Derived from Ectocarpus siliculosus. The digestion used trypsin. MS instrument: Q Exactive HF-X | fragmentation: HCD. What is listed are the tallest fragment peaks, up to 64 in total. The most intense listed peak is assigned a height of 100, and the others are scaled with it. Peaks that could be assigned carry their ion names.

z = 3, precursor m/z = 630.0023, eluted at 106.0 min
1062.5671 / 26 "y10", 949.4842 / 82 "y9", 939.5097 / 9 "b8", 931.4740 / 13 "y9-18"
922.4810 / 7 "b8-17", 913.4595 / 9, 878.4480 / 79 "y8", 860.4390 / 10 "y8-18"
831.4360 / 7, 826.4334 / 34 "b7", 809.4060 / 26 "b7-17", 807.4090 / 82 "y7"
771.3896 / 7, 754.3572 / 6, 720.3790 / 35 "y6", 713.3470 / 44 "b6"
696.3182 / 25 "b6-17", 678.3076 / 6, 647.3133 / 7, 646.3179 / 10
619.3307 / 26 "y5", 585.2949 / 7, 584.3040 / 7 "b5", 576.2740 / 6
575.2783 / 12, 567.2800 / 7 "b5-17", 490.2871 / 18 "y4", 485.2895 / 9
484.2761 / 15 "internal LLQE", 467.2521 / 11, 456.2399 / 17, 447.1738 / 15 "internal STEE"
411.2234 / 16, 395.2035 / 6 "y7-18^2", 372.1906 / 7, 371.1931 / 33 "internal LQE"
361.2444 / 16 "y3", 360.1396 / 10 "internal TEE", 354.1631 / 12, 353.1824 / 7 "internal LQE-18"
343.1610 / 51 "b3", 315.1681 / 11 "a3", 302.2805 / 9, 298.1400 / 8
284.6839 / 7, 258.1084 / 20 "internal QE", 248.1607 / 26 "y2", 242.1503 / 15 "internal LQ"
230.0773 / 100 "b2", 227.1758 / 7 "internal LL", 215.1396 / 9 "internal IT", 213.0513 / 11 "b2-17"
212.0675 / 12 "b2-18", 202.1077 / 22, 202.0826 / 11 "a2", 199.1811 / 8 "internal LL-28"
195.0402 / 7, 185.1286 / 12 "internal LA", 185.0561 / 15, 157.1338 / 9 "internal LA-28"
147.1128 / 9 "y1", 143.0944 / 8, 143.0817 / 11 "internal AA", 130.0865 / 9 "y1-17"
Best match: DNLLQELLAASTEEITK (confident)
Mods: none; Calculated mass: 1886.9837 Da; Backbone bonds with an ion: 14 of 16; Protein: Uncharacterized protein (Esi_0062_0090, D8LR53); Location: 85-101; Taxon: Ectocarpus siliculosus; Residues the ladder does not order: D1-N2, L4-Q5